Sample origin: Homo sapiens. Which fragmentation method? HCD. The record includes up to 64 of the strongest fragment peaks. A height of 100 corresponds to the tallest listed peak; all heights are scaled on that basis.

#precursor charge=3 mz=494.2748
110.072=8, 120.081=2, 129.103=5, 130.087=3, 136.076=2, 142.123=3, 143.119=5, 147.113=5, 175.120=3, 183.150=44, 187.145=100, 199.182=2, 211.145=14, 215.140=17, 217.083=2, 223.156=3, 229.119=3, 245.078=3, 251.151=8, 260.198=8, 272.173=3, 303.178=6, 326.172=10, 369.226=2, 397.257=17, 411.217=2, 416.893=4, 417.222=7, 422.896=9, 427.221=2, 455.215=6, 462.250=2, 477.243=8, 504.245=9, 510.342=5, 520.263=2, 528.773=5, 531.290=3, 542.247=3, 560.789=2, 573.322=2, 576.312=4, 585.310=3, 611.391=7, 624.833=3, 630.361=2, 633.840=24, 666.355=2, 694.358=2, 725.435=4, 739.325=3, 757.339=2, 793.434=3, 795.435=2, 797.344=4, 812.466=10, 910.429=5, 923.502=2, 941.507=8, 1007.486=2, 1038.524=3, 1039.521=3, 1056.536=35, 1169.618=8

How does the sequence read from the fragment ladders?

The neutral mass is 1479.803 Da for the 3+ precursor at m/z 494.2748.

Stepping through the y ions from the C-terminus, beginning from water plus a proton (19.018):
y1 147.113: +128.095 = K
y2 260.198: +113.085 = L/I
y3 397.257: +137.059 = H
y4 510.342: +113.085 = L/I
y5 611.391: +101.049 = T
y6 725.435: +114.044 = N
y7 812.466: +87.031 = S
y8 941.507: +129.041 = E
y9 1056.536: +115.029 = D
y10 1169.618: +113.082 = L/I
How far from the last y ion to MH+? 311.19 = an unread stretch

Result: <gap 311.19>LDESNTLHLK, incomplete where a mass is shown. Each L may be isoleucine.

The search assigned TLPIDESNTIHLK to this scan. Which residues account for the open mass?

311.19: TLP, 311.185 by calculation
Its calculated mass is 1479.793 Da, and the precursor gives 1479.803.

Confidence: high, 99%
Marked peaks: 147.113 is y1 | 260.198 is y2 | 397.257 is y3 | 510.342 is y4 | 611.391 is y5 | 725.435 is y6 | 812.466 is y7 | 941.507 is y8 | 1056.536 is y9 | 528.773 is y9^2 | 1169.618 is y10 | 585.310 is y10^2 | 633.840 is y11^2 | 422.896 is y11^3 | 215.140 is b2 | 129.103 is y1-H2O | 130.087 is y1-NH3 | 795.435 is y7-NH3 | 923.502 is y8-H2O | 462.250 is y8-H2O^2 | 1038.524 is y9-H2O | 520.263 is y9-NH3^2 | 576.312 is y10-H2O^2 | 624.833 is y11-H2O^2 | 187.145 is a2 | 183.150 is int LP-CO | 211.145 is int LP | 217.083 is int ES | 223.156 is int IH-CO | 229.119 is int ID | 245.078 is int DE | 251.151 is int IH | 326.172 is int PID | 455.215 is int PIDE | 542.247 is int PIDES | 110.072 is H immonium | 1039.521 is y9-H2O M+1